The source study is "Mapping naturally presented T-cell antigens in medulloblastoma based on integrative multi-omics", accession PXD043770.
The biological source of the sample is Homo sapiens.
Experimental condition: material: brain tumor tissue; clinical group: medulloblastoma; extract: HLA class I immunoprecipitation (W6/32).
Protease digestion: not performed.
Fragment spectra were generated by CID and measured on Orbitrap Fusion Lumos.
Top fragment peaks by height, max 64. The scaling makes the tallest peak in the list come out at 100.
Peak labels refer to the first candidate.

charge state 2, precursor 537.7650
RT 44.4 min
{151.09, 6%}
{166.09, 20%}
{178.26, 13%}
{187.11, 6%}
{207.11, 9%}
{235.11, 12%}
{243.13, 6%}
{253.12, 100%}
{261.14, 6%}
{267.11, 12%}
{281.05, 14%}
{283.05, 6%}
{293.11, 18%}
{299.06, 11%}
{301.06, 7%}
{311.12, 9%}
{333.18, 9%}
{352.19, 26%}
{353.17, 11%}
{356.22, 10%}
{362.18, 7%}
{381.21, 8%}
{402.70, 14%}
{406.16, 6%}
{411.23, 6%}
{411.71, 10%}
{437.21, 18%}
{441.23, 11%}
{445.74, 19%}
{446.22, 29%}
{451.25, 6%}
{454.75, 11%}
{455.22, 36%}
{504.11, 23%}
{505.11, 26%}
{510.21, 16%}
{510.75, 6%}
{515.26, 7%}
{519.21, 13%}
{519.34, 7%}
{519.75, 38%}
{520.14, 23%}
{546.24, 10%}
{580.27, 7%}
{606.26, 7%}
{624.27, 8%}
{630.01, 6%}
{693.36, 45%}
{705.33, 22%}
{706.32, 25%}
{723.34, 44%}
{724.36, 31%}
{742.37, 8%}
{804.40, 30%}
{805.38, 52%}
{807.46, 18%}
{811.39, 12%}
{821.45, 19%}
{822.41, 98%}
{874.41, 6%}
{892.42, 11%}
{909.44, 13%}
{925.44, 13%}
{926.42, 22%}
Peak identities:
m/z 166.09: y1 +F
m/z 253.12: y2 +S
m/z 352.19: y3 +V
m/z 451.25: y4 +V
m/z 624.27: b6
m/z 723.34: b7 +V
m/z 822.41: b8 +V
m/z 411.71: b8++
m/z 909.44: b9 +S
m/z 455.22: b9++
m/z 235.11: y2-H2O
m/z 606.26: b6-H2O
m/z 705.33: b7-H2O
m/z 706.32: b7-NH3
m/z 353.17: b7-H2O++
m/z 804.40: b8-H2O
m/z 805.38: b8-NH3
m/z 402.70: b8-H2O++
m/z 892.42: b9-NH3
m/z 446.22: b9-H2O++
m/z 187.11: int VS
Likeliest peptide: QEGHTAVVSF, probability 90%
Error: +1.2 ppm; Bonds covered: 4 of 9; From protein: Cyclin-dependent kinase 4 inhibitor D (CDKN2D, P55273); Protein positions: 116-125; Measured neutral mass: 1073.515 Da
Probable co-eluting peptide: HEIEALKSF, charge 2, m/z 537.28; its peaks: b2 267.11, y3 381.21, b5 580.27, b6 693.36, y7 807.46, b7 821.45